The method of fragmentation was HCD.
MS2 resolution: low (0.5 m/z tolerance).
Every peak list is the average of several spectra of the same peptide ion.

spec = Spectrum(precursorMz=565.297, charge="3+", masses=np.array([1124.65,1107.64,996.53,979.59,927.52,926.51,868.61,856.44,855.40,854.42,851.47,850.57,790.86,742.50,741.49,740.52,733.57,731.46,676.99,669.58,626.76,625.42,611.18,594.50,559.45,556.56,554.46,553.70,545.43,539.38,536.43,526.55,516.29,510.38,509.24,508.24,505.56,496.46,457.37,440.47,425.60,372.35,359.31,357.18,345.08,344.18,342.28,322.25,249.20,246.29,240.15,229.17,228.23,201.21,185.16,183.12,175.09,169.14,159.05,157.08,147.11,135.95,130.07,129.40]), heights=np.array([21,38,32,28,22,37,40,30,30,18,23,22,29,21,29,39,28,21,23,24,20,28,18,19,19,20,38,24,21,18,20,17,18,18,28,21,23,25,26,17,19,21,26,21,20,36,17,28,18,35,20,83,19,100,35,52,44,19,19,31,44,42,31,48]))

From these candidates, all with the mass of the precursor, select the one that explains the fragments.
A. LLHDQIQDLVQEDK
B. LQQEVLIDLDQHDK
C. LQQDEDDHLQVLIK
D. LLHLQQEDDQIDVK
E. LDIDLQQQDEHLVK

Selected: E, LDIDLQQQDEHLVK. Matched b and y ion counts: 5 for A, 2 for B, 5 for C, 8 for D and 15 for E.

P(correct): 0.99
Ions assigned: 201.21 (a2); 229.17 (b2); 147.11 (y1); 868.61 (y7); 740.52 (y6); 246.29 (y2); 996.53 (y8); 790.86 (y13^2); 625.42 (y5); 733.57 (y12^2); 457.37 (b4); 359.31 (y3); 496.46 (y4); 676.99 (y11^2); 1124.65 (y9); 228.23 (y2-H2O); 559.45 (parent-H2O^3); 342.28 (b3); 526.55 (b9-H2O^2)